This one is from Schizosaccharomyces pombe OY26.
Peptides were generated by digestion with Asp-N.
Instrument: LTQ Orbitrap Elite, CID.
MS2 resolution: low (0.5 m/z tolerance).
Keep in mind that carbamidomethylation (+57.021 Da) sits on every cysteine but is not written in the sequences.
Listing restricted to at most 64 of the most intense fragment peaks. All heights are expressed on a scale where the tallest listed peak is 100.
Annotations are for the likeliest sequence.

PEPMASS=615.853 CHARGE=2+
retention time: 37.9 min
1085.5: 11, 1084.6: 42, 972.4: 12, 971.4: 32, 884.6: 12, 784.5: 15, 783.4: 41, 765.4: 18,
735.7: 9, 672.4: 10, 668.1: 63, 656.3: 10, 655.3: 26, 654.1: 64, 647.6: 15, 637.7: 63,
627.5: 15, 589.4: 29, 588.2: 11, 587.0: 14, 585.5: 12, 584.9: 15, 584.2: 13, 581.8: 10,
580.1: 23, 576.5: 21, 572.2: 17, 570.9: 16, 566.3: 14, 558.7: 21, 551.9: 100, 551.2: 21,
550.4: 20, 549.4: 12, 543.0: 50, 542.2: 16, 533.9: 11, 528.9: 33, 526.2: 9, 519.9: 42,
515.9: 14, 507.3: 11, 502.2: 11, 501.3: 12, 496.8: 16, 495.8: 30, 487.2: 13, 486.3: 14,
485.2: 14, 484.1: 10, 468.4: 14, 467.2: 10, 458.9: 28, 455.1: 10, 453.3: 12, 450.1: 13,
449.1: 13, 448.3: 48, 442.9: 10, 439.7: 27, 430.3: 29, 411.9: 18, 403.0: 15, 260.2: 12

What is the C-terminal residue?
K = lysine.

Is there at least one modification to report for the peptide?
None.

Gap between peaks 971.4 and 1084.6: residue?
A gap of 113.2 fits leucine or isoleucine (L/I), residue mass 113.1.

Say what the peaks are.
y_2 +LK at 260.2 | y_4 +GM at 448.3 | y_5 +K at 576.5 | y_10 2+ at 515.9 | b_5 at 485.2 | b_6 +V at 584.2 | b_8 +AK at 783.4 | b_10 +GM at 971.4 | b_11 +L at 1084.6 | b_11 2+ at 543.0 | b_5-H2O at 467.2 | b_6-H2O at 566.3 | b_8-H2O at 765.4 | y_4 isotope at 449.1 | b_8 isotope at 784.5 | b_10 isotope at 972.4 | b_11 isotope at 1085.5

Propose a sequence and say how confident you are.
EAAGRVAKGMLK - 0.99